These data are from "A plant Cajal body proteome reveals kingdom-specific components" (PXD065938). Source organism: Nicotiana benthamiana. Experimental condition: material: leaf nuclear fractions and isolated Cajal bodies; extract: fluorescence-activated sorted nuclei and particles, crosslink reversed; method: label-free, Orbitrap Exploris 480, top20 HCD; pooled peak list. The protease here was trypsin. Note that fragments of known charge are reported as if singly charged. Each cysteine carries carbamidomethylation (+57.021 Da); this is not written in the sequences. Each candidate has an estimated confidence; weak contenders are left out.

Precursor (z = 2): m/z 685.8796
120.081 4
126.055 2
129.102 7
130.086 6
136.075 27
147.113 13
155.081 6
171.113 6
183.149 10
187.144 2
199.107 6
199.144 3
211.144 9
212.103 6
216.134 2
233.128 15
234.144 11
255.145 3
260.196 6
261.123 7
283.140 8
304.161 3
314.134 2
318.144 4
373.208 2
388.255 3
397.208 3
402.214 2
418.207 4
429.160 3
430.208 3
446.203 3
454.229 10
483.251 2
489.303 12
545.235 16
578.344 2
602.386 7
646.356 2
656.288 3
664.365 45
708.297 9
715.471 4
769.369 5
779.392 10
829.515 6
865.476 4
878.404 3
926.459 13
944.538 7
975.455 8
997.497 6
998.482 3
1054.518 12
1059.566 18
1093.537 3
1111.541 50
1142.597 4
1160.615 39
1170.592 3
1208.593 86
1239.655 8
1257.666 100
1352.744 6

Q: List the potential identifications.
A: LPTDDNLLTQIK
Confidence: 0.99

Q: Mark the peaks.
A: 129.102 = y1-18, 130.086 = y1-17, 147.113 = y1, 171.113 = internal PT-28, 183.149 = a2, 199.107 = internal PT, 211.144 = b2, 260.196 = y2, 314.134 = internal PTD, 388.255 = y3, 429.160 = internal PTDD, 489.303 = y4, 602.386 = y5, 656.288 = b6, 715.471 = y6, 769.369 = b7, 829.515 = y7, 944.538 = y8, 1059.566 = y9, 1142.597 = y10-18, 1160.615 = y10, 1239.655 = y11-18, 1257.666 = y11

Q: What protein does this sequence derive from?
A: Eukaryotic translation initiation factor 5A (LOC104234937, A0A1U7XB63, Nicotiana sylvestris), residues 117 to 128 (shared; other genes: 1).